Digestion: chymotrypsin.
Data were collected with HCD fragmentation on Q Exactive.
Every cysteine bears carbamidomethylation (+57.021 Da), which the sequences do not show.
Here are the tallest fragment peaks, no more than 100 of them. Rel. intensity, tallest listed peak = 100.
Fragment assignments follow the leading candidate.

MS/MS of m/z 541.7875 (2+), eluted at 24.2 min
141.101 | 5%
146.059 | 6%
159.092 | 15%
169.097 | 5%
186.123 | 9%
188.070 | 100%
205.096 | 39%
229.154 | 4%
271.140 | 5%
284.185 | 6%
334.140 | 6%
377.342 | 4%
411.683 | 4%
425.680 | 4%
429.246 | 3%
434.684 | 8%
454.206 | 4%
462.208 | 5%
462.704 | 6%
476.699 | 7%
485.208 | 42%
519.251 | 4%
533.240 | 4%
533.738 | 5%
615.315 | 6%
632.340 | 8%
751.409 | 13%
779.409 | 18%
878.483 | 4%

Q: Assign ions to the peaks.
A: y4 at 519.251, y5 at 632.340, b2 at 205.096, b7 at 779.409, b8 at 878.483, y5-NH3 at 615.315, a7 at 751.409, immonium W at 159.092

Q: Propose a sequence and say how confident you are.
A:
  FGFVIQSVW [secure]

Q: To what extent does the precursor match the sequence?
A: The computed m/z is 541.7871; the error is therefore +0.7 ppm.

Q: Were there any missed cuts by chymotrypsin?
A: The count is 2, after F1 and F3.

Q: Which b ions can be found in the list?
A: b2, b7 and b8.